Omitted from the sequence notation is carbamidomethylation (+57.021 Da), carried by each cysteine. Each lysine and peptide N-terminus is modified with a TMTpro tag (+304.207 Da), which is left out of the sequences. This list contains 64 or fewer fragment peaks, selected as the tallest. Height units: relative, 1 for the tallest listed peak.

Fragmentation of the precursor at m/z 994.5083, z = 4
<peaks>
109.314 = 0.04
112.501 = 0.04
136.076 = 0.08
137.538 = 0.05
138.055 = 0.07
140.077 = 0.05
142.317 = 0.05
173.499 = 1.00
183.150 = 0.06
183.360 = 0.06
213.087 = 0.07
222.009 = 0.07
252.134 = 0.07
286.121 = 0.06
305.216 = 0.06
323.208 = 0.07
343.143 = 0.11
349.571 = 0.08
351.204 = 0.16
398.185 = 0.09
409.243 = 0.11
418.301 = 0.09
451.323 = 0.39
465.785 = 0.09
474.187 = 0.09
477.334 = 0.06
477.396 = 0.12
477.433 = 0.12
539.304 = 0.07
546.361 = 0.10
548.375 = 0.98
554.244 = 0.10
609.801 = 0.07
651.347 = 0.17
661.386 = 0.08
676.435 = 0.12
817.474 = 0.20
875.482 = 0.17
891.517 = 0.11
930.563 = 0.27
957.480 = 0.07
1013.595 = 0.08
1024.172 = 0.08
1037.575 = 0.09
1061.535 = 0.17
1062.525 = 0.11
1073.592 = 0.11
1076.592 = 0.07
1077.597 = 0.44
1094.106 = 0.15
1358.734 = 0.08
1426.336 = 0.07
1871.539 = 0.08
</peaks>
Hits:
1) IQDVGLM(+15.99)PMGGMVPGPVSAAAPASEAAEEEDVPK	very likely
Mods: oxidation on M7
Monoisotopic mass: 3973.9972 Da
Mass error: +1.7 ppm
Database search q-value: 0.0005
Taxon: Mus musculus
Stretches of unproven order: V4-G5, P8-E29, E30-V32
Peaks accounted for: 451.32 is y1, 548.38 is y2, 891.52 is y5, 418.30 is b1, 546.36 is b2, 661.39 is b3, 817.47 is b5, 930.56 is b6, 1077.60 is b7, 1013.60 is b7-CH4SO, 252.13 is int PGP, 286.12 is int PMG, 343.14 is int PMGG, 351.20 is int VPGP, 474.19 is int PMGGM, 305.22 is whole tag

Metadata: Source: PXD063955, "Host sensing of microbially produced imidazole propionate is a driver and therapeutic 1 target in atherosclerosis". Biological source: Mus musculus. Cleaved with trypsin. The spectra come from Orbitrap Fusion, and fragmentation was by HCD.